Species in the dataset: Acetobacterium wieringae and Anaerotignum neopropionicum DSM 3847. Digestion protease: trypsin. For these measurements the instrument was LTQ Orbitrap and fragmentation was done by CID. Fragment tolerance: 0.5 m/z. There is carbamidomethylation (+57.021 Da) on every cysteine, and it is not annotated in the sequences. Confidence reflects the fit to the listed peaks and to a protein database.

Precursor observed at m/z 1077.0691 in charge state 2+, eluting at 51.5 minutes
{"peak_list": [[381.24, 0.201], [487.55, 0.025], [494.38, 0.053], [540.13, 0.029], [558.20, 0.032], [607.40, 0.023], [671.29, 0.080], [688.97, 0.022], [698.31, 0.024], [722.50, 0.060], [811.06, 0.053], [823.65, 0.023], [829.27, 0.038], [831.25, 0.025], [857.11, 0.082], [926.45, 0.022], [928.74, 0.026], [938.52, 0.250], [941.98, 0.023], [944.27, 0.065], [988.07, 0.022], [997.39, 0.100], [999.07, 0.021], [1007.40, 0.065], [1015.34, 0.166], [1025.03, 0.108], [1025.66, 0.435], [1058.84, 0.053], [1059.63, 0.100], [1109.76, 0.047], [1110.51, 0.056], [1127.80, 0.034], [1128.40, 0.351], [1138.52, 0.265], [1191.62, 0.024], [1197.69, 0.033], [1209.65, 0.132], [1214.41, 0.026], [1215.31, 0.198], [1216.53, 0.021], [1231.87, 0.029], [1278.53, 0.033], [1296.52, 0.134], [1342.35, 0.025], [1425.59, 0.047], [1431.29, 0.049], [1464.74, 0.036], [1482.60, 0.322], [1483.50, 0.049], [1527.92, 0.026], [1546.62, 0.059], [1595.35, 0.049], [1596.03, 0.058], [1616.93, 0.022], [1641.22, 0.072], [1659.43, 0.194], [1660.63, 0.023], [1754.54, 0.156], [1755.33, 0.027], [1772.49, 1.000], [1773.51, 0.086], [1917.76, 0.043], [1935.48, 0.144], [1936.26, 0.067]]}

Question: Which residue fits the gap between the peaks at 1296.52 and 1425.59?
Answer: Measured gap 129.07 versus residue mass 129.04: a match to glutamate (E).

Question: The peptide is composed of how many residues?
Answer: 20 residues in total.

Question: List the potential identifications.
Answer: ELMAILGESALSDTDLIYAK
Chance of being right: 90%

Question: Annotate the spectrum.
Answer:
- 381.24: y(3) +YAK
- 494.38: y(4) +I
- 607.40: y(5) +L
- 722.50: y(6) +D
- 938.52: y(8) +DT
- 1025.66: y(9) +S
- 1138.52: y(10) +L
- 1209.65: y(11) +A
- 1296.52: y(12) +S
- 1425.59: y(13) +E
- 1482.60: y(14) +G
- 558.20: b(5)
- 671.29: b(6) +L
- 857.11: b(8) +GE
- 944.27: b(9) +S
- 1015.34: b(10) +A
- 1128.40: b(11) +L
- 1215.31: b(12) +S
- 1546.62: b(15) +DTD
- 1659.43: b(16) +L
- 1772.49: b(17) +I
- 1007.40: y(9)-H2O
- 1191.62: y(11)-H2O
- 1278.53: y(12)-H2O
- 1464.74: y(14)-H2O
- 540.13: b(5)-H2O
- 926.45: b(9)-H2O
- 997.39: b(10)-H2O
- 1110.51: b(11)-H2O
- 1754.54: b(17)-H2O
- 1917.76: b(18)-H2O
- 829.27: a(8)
- 1483.50: y(14) isotope
- 1660.63: b(16) isotope
- 1773.51: b(17) isotope

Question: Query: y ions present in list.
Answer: y3, y4, y5, y6, y8, y9, y10, y11, y12, y13 and y14.